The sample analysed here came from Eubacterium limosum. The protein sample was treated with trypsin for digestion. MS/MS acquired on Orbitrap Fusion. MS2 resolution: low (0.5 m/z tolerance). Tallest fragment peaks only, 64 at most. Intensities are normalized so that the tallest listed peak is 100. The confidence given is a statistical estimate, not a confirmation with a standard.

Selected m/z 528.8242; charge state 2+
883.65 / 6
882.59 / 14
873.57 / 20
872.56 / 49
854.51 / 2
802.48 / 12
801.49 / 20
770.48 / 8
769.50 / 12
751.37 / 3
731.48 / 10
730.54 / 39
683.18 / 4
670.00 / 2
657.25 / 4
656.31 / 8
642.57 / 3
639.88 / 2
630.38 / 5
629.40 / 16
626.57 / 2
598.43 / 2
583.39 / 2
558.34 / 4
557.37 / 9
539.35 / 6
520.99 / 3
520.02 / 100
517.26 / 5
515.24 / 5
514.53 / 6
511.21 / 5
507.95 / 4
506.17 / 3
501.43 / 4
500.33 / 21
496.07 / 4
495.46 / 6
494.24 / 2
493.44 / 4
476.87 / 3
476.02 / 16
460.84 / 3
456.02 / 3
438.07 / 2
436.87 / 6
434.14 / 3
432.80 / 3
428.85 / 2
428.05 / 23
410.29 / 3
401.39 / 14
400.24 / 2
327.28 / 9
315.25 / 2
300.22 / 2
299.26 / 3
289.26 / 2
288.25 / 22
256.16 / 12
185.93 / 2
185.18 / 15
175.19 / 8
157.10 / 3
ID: ALAATEVIIR (confidence 99%)
Intensity explained: 76%
Backbone bonds with an ion: 9 of 9
Observed mass: 1055.634 Da
Peak annotations:
parent-H2O++	520.02
y8	872.56
y6	730.54
y2	288.25
y4	500.33
y7	801.49
y8 M+1	873.57
y5	629.40
b2	185.18
y3 or y7++	401.39
b9	882.59
b3	256.16
b8	769.50
y7 M+1	802.48
y6 M+1	731.48
b6	557.37
b4	327.28
b7	656.31
y1	175.19
y8++	436.87
b6-H2O	539.35
b9 M+1	883.65
y5 M+1	630.38
y4 M+1	501.43
y9++	493.44
b6 M+1	558.34
b7 M+1	657.25
b5-H2O	410.29
a4	299.26